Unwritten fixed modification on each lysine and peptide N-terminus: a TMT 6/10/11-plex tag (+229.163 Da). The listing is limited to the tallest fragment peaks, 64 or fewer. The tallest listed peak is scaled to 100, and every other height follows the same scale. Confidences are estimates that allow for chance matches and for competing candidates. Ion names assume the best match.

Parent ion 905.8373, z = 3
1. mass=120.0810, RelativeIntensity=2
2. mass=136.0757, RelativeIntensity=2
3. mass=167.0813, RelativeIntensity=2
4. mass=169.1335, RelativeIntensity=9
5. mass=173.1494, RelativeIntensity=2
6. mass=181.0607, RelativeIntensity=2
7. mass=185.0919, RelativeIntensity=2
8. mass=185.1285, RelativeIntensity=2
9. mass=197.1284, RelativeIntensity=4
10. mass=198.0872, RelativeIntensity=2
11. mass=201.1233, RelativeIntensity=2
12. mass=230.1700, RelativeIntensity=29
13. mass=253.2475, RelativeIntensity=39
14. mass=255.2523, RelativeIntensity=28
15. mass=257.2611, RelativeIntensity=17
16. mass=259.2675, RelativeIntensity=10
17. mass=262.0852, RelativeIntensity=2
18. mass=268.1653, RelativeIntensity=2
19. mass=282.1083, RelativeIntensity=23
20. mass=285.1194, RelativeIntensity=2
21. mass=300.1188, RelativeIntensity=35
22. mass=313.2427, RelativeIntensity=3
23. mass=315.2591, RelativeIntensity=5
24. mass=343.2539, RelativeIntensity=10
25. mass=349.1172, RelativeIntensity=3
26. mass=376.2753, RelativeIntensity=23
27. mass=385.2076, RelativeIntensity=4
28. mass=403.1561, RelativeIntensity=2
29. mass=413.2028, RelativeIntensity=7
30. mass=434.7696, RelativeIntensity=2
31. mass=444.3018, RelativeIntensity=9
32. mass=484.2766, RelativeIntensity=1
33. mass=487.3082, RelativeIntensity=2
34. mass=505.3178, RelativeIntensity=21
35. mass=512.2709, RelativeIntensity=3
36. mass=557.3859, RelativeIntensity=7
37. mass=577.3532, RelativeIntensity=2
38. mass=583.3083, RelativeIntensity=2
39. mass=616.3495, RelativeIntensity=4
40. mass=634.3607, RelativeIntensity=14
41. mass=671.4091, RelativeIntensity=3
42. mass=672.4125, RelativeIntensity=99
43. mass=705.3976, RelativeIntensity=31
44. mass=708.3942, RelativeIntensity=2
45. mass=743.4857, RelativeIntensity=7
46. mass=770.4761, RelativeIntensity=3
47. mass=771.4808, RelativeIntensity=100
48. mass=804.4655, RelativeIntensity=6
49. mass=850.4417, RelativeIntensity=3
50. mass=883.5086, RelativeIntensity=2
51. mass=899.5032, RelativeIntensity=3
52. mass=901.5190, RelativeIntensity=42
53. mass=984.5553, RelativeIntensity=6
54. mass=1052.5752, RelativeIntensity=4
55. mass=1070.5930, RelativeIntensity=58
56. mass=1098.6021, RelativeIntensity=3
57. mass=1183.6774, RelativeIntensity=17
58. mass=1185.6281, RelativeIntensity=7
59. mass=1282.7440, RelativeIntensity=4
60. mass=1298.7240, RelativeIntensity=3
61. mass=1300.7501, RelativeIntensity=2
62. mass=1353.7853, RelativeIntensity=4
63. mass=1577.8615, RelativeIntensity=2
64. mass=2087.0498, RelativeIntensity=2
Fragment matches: 376.2753 = y1 +K; 505.3178 = y2 +E; 634.3607 = y3 +E; 705.3976 = y4 +A; 804.4655 = y5 +V; 901.5190 = y6 +P; 343.2539 = b1 +I; 444.3018 = b2 +T; 557.3859 = b3 +L; 672.4125 = b4 +D; 771.4808 = b5 +V; 1070.5930 = b8 +PSD; 1183.6774 = b9 +L; 1282.7440 = b10 +V; 1353.7853 = b11 +A; 487.3082 = y2-H2O; 616.3495 = y3-H2O; 883.5086 = y6-H2O; 984.5553 = y7-CH4SO; 1098.6021 = y8-CH4SO; 1185.6281 = y9-CH4SO; 1052.5752 = b8-H2O; 315.2591 = a1; 743.4857 = a5; 167.0813 = int(PS-H2O); 169.1335 = int(VP-CO); 185.0919 = int(PS); 185.1285 = int(AL); 197.1284 = int(VP); 201.1233 = int(LS); 262.0852 = int(NM(+15.99)); 268.1653 = int(PVA); 282.1083 = int(PSD-H2O); 300.1188 = int(PSD); 349.1172 = int(SNM(+15.99)); 413.2028 = int(PSDL); 512.2709 = int(PSDLV); 583.3083 = int(PSDLVA); 230.1700 = tag ion
Assignment: ITLDVPSDLVALSNM(+15.99)PVAEEK
Match confidence: very strong, 99%
PTMs: oxidation on M15; Molecular formula: C114[13C]8H205N25[15N]2O39S; Mass error: +3.1 ppm; Explained intensity: 81%; Bonds covered: 15 of 20; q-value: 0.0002; Source protein: Aminopeptidase (KIW84_051242, A0A9D4WJM1); Position in protein: 212-232; Organism: Pisum sativum; Measured neutral mass: 2714.490 Da; Order taken from the database: P6-D8, L12-M15

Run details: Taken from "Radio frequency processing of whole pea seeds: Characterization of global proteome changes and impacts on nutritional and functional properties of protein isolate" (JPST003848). Organism(s): Lathyrus oleraceus subsp. oleraceus. Sample details: material: seed protein isolate. The protein sample was treated with trypsin for digestion. Mass spectrometer: Q Exactive.